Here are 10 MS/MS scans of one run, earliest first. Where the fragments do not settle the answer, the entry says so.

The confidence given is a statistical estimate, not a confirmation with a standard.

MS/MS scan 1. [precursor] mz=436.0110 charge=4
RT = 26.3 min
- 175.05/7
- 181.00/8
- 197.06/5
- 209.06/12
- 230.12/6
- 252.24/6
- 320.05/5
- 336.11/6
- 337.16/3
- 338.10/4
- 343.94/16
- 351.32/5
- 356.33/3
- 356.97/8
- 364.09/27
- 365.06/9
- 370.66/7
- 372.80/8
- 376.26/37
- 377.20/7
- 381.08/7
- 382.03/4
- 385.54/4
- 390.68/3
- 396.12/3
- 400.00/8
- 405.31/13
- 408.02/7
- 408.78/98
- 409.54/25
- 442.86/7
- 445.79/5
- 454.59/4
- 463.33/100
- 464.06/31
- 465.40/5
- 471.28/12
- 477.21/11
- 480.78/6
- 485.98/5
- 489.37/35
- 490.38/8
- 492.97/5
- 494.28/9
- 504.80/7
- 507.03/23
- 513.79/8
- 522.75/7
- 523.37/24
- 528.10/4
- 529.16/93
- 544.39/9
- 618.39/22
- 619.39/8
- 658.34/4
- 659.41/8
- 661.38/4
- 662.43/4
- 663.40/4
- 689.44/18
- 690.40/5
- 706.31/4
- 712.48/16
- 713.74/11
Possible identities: no reliable match

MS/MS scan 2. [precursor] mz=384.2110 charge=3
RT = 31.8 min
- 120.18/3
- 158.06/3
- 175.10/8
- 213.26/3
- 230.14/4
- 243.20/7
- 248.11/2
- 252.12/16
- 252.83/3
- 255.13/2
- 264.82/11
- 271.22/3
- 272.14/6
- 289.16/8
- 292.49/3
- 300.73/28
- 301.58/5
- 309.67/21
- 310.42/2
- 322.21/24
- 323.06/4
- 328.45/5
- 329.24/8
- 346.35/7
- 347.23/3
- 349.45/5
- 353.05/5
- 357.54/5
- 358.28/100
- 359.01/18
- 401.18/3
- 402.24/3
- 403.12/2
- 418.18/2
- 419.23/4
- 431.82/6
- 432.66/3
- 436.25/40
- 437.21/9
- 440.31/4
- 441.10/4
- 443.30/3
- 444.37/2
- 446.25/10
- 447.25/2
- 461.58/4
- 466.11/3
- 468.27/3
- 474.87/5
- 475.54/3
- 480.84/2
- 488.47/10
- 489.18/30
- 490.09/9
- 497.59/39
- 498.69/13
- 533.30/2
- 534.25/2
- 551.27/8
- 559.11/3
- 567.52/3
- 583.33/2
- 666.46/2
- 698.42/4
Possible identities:
#1 [TMT6plex]-VRDDFNR: 95%
Modifications: a TMT 6/10/11-plex tag on the N-terminus
Molecular formula: C46[13C]4H80N15[15N]O15
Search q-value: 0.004
From protein: Aminotransferase class I/classII large domain-containing protein (PECAL_4P15260, A0A8J2SWJ6)
Position in protein: 290-296
Fragment assignments: 120.18 -> imm(F), 158.06 -> y1-17, 175.10 -> y1, 272.14 -> y2-17, 289.16 -> y2, 300.73 -> b3^2, 329.24 -> b1, 358.28 -> b4^2, 418.18 -> y3-18, 419.23 -> y3-17, 431.82 -> b5^2, 436.25 -> y3, 437.21 -> y3+i, 468.27 -> b2-17, 489.18 -> b6^2, 551.27 -> y4

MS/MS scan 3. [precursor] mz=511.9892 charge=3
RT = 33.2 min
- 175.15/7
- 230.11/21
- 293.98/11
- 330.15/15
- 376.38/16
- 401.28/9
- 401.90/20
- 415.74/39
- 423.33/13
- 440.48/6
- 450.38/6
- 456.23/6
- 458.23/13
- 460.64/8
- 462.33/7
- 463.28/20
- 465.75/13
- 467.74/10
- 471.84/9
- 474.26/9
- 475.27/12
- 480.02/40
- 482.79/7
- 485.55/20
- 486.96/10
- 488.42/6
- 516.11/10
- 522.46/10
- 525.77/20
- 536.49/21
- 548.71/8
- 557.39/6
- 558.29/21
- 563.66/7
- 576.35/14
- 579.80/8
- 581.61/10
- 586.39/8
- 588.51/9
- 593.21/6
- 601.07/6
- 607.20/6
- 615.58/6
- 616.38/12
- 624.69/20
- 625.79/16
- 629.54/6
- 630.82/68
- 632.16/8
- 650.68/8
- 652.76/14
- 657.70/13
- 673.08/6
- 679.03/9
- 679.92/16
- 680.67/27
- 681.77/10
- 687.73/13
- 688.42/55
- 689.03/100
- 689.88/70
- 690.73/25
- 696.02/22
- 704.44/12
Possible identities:
#1 [TMT6plex]-K[TMT6plex]NEQLSK[TMT6plex]: 60%
#2 something else: 40%
Fragment assignments: 376.38 -> y1, 415.74 -> b3^2, 463.28 -> y2, 474.26 -> y6^2, 480.02 -> b4^2, 536.49 -> b5^2, 576.35 -> y3, 579.80 -> b6^2, 704.44 -> y4

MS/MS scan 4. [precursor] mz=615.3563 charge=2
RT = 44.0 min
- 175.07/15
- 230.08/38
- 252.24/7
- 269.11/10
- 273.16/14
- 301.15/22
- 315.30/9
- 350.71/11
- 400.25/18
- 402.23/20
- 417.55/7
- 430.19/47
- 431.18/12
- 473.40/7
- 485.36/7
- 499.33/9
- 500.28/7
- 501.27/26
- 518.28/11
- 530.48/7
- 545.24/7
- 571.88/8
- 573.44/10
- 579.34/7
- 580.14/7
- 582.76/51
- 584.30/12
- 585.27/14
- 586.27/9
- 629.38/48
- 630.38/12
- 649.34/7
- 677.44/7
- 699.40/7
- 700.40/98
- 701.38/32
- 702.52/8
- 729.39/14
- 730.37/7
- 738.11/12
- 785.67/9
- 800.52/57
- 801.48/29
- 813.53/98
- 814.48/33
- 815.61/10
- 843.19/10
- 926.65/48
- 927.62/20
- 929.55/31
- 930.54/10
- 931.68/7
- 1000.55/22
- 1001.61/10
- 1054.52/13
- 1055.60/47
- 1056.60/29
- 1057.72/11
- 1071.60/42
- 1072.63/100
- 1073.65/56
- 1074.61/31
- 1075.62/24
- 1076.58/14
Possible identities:
#1 [TMT6plex]-AEAQALIER: 95%
Modifications: a TMT 6/10/11-plex tag on the N-terminus
Molecular formula: C50[13C]4H93N14[15N]O17
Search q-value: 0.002
Fragment assignments: 175.07 -> y1, 273.16 -> a1, 301.15 -> b1, 400.25 -> y3-17, 402.23 -> a2, 430.19 -> b2, 431.18 -> b2+i, 473.40 -> a3, 501.27 -> b3, 530.48 -> y4, 629.38 -> b4, 630.38 -> b4+i, 700.40 -> b5, 701.38 -> b5+i, 729.39 -> y6, 730.37 -> y6+i, 800.52 -> y7, 801.48 -> y7+i, 813.53 -> b6, 814.48 -> b6+i, 926.65 -> b7, 927.62 -> b7+i, 929.55 -> y8, 930.54 -> y8+i, 1055.60 -> b8, 1056.60 -> b8+i

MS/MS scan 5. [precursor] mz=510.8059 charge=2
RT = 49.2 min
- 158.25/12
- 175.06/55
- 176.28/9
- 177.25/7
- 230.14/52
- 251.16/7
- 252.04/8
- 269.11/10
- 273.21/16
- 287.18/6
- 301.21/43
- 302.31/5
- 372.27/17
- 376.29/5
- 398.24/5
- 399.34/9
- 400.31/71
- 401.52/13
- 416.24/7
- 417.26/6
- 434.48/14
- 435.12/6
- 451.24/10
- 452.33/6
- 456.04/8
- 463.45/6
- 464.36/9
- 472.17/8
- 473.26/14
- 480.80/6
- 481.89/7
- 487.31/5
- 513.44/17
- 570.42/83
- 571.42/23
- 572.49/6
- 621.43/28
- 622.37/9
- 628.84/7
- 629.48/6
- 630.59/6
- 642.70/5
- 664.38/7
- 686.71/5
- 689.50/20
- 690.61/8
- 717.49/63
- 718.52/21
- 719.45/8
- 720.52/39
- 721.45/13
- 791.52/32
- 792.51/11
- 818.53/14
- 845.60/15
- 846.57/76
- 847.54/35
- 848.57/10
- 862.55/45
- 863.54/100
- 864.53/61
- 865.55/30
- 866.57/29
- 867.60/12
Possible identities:
#1 [TMT6plex]-AVLGFER: 80%
#2 something else: 20%
Fragment assignments: 175.06 -> y1, 273.21 -> a1, 287.18 -> y2-17, 301.21 -> b1, 372.27 -> a2, 400.31 -> b2, 451.24 -> y3, 513.44 -> b3, 570.42 -> b4, 571.42 -> b4+i, 621.43 -> y5, 622.37 -> y5+i, 689.50 -> a5, 717.49 -> b5, 718.52 -> b5+i, 720.52 -> y6, 721.45 -> y6+i, 818.53 -> a6, 846.57 -> b6, 847.54 -> b6+i

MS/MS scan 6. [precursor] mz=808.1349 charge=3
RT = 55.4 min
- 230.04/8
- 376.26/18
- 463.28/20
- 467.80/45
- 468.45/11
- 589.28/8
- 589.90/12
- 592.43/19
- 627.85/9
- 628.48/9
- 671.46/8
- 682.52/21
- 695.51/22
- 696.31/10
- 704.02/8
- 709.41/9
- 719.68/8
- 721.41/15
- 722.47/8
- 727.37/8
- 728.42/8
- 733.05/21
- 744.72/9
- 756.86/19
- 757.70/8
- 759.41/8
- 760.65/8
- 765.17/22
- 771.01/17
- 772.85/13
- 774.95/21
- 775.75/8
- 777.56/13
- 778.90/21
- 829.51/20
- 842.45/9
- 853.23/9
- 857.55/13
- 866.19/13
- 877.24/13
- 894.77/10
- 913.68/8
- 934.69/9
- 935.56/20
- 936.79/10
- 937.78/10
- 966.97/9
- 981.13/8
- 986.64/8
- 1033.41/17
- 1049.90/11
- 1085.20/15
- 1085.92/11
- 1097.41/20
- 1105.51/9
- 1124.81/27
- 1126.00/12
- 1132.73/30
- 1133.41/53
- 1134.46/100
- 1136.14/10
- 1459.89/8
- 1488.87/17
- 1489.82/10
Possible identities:
#1 [Acetyl]-ALSK[TMT6plex]GEQFLQDNK[TMT6plex]SK[TMT6plex]: 95%
Modifications: acetylation on the N-terminus, a TMT 6/10/11-plex tag on K4, a TMT 6/10/11-plex tag on K13 and a TMT 6/10/11-plex tag on K15
Molecular formula: C99[13C]12H183N24[15N]3O32
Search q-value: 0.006
From protein: peptidylprolyl isomerase (PECAL_1P10620, A0A8J2S6H1)
Position in protein: 2-16
Fragment assignments: 376.26 -> y1, 463.28 -> y2, 467.80 -> y4^2, 671.46 -> b4, 704.02 -> y12^3, 719.68 -> y8^2, 728.42 -> b5, 733.05 -> y13^3, 829.51 -> a6, 857.55 -> b6, 934.69 -> y4, 1049.90 -> y5, 1132.73 -> b8, 1488.87 -> b11, 1489.82 -> b11+i

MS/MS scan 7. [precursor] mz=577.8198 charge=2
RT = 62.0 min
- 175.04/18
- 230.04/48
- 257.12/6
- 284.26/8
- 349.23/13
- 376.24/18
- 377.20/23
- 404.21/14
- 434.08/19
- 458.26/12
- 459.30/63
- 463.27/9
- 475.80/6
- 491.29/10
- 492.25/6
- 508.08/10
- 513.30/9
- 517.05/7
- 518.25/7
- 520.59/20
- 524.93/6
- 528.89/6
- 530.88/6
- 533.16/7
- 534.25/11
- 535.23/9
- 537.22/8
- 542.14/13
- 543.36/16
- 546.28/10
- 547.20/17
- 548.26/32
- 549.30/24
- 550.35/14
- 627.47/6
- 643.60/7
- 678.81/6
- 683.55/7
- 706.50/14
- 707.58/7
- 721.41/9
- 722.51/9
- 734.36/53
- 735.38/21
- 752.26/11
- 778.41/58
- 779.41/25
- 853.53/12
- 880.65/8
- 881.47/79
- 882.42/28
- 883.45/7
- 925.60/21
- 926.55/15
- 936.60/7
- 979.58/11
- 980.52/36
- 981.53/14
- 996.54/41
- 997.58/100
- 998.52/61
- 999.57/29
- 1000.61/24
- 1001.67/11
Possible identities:
#1 [TMT6plex]-FGGGWFVR: 95%
Modifications: a TMT 6/10/11-plex tag on the N-terminus
Molecular formula: C54[13C]4H80N13[15N]O11
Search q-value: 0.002
From protein: Uncharacterized protein (PECAL_5P24050, A0A8J2SV68)
Position in protein: 207-214
Fragment assignments: 175.04 -> y1, 257.12 -> y2-17, 349.23 -> a1, 377.20 -> b1, 404.21 -> y3-17, 463.27 -> a3, 491.29 -> b3, 548.26 -> b4, 721.41 -> y6, 734.36 -> b5, 735.38 -> b5+i, 778.41 -> y7, 779.41 -> y7+i, 881.47 -> b6, 882.42 -> b6+i, 980.52 -> b7, 981.53 -> b7+i

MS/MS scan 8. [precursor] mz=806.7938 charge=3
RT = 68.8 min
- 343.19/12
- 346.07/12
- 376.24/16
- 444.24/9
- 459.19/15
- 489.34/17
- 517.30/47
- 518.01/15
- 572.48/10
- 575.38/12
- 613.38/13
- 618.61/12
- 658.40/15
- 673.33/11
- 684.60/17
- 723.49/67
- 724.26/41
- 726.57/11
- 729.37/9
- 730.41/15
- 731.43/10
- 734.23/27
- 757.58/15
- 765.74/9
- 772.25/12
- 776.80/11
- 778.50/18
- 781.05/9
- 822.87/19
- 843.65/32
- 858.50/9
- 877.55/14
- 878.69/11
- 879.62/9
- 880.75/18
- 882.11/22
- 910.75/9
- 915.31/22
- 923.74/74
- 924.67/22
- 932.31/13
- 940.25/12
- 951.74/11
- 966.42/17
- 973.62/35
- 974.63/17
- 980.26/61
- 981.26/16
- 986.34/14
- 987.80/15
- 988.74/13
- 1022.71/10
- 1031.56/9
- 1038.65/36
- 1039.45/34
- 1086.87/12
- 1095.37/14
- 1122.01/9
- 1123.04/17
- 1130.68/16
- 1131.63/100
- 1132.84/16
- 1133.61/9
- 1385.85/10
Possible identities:
#1 [TMT6plex]-LTLTAEDLLADRVC[Carbamidomethyl]ELK[TMT6plex]: 99%
Modifications: a TMT 6/10/11-plex tag on the N-terminus, carbamidomethylation on C14 and a TMT 6/10/11-plex tag on K17
Molecular formula: C100[13C]8H186N24[15N]2O33S
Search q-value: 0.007
From protein: PITH domain-containing protein (PECAL_3P03410, A0A8J2SNI6)
Position in protein: 110-126
Fragment assignments: 343.19 -> b1, 376.24 -> y1, 444.24 -> b2, 489.34 -> y2, 517.30 -> y6^2, 618.61 -> y3, 658.40 -> b4, 684.60 -> b11-18^2, 723.49 -> y10^2, 729.37 -> b5, 778.50 -> y4, 781.05 -> y11^2, 858.50 -> b6, 877.55 -> y5, 973.62 -> b7, 974.63 -> b7+i, 1038.65 -> y16^2, 1130.68 -> y7-18, 1131.63 -> y7-17, 1385.85 -> b11

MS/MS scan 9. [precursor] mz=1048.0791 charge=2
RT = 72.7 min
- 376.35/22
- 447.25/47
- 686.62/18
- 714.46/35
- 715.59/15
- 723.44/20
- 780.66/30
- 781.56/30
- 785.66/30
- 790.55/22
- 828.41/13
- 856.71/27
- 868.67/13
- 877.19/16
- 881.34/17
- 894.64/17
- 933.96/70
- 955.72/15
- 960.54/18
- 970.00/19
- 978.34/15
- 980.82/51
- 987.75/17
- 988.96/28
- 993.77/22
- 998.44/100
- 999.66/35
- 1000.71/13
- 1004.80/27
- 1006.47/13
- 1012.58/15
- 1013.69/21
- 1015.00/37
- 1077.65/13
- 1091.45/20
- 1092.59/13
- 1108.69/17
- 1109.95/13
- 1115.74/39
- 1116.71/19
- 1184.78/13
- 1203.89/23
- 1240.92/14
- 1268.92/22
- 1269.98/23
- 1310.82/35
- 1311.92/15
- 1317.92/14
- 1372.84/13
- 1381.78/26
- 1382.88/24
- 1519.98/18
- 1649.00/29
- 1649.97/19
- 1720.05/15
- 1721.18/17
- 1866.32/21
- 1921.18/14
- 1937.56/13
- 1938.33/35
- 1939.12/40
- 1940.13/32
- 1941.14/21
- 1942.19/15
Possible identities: unidentified

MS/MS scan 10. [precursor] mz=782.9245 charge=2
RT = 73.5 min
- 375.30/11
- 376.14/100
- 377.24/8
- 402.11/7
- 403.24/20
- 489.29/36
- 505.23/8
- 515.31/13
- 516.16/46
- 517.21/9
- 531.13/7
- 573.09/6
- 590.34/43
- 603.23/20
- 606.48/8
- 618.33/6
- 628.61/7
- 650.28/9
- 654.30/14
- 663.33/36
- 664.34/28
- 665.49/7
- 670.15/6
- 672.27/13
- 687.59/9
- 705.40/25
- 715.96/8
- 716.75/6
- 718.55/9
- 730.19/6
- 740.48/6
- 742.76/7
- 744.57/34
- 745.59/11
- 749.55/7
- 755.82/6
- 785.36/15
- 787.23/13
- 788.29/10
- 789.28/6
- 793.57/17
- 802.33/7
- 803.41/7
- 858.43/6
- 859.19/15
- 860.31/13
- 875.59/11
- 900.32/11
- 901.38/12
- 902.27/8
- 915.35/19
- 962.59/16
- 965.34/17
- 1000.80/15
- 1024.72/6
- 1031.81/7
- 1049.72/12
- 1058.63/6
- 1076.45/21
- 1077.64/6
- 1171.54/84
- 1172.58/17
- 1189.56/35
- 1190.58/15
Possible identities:
#1 [Acetyl]-SSWLSSLGDTIK[TMT6plex]: 99%
Modifications: acetylation on the N-terminus and a TMT 6/10/11-plex tag on K12
Molecular formula: C67[13C]4H114N15[15N]O23
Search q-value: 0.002
Fragment assignments: 376.14 -> y1, 377.24 -> y1+i, 403.24 -> b3, 489.29 -> y2, 516.16 -> b4, 517.21 -> b4+i, 590.34 -> y3, 603.23 -> b5, 672.27 -> b6-18, 705.40 -> y4, 718.55 -> y11^2, 785.36 -> b7-18, 858.43 -> y6-17, 875.59 -> y6, 962.59 -> y7, 1076.45 -> b10, 1077.64 -> b10+i, 1171.54 -> b11-18, 1172.58 -> b11-18+i, 1189.56 -> b11, 1190.58 -> b11+i

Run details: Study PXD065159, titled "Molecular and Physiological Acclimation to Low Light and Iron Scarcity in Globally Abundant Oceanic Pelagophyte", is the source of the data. The material is from Pelagomonas calceolata. Cell pellets lysed, proteins reduced, alkylated, trypsin digested, C18 desalted, TMT10plex labelled with pooled reference channels, five sets fractionated by high-pH C18 and analysed on an LTQ Orbitrap Velos. Sample details: strain: CCMP1756; material: cells; medium: Aquil synthetic seawater; mixed conditions: iron replete, deplete and resupply at high and low light, day and night, plus pooled reference; fraction: 3. The sample was digested using trypsin. Tandem mass spectra were obtained on LTQ Orbitrap Velos by means of CID fragmentation. The fragment scans are low resolution (about ±0.5 m/z).